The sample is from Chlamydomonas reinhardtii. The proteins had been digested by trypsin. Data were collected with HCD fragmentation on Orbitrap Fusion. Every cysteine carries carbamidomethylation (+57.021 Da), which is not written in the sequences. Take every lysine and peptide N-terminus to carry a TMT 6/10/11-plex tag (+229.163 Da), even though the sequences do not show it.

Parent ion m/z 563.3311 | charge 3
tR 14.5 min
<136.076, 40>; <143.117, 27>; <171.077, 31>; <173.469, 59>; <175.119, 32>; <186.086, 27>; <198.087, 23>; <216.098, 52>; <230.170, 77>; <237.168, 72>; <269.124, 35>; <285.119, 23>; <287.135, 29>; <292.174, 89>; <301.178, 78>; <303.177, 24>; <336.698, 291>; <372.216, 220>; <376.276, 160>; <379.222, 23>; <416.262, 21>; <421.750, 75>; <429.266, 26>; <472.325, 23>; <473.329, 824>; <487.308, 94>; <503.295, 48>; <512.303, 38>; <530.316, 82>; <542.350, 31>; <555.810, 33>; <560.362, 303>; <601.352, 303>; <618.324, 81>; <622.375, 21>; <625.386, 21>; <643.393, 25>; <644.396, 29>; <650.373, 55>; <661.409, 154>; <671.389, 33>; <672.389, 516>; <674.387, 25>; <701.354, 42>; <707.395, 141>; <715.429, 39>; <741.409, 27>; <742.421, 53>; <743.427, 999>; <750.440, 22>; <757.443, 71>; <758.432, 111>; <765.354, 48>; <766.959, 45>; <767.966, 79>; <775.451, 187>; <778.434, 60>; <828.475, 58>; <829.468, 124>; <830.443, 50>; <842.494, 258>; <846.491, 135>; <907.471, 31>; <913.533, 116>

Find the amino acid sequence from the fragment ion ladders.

The 3+ precursor ion, m/z 563.3311, has neutral mass 1686.971 Da.

y series from the C-terminal end, starting value H2O + H+ (19.018):
y1 376.276: +357.258 = K(+229.16)
y2 473.329: +97.053 = P
y3 560.362: +87.033 = S
y4 661.409: +101.047 = T
y5 775.451: +114.042 = N
y6 846.491: +71.040 = A
Interval from the last y ion to the full peptide (MH+): 841.49 = a stretch of undetermined residues

b series, reading in from the N-terminus, initial value a proton (1.007):
b? 429.266: +428.259 = a gap consistent with A + Q, after taking off the terminal +229.16
b? 530.316: +101.050 = T
b? 601.352: +71.036 = A
b? 672.389: +71.037 = A
b? 743.427: +71.038 = A
b? 842.494: +99.067 = V
b? 913.533: +71.039 = A

These steps get as far as {428.259}TAAAVANTSPK, leaving the gaps open.

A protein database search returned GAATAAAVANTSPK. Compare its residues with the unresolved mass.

- [TMT6plex]-GAA: calculated 428.259, observed 428.259
Calculated mass 1686.967 Da; observed 1686.971 Da.

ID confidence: 0.99
Interpreted peaks: b7 (743.427), y2 (473.329), b6 (672.389), y3 (560.362), b5 (601.352), b8 (842.494), y5 (775.451), y1 (376.276), y4 (661.409), y6 (846.491), y6-NH3 (829.468), b9 (913.533), y5-NH3 (758.432), b4 (530.316), intact tag (230.170), y2²⁺ (237.168), y5-H2O (757.443), y6-H2O (828.475), internal NT (216.098), a7 (715.429), b4-H2O (512.303), internal ANT-H2O (269.124), y3-H2O (542.350), a6 (644.396), internal ANT (287.135), internal AN (186.086), b3 (429.266), y4-H2O (643.393), internal NT-H2O (198.087), y5-H2O²⁺ (379.222)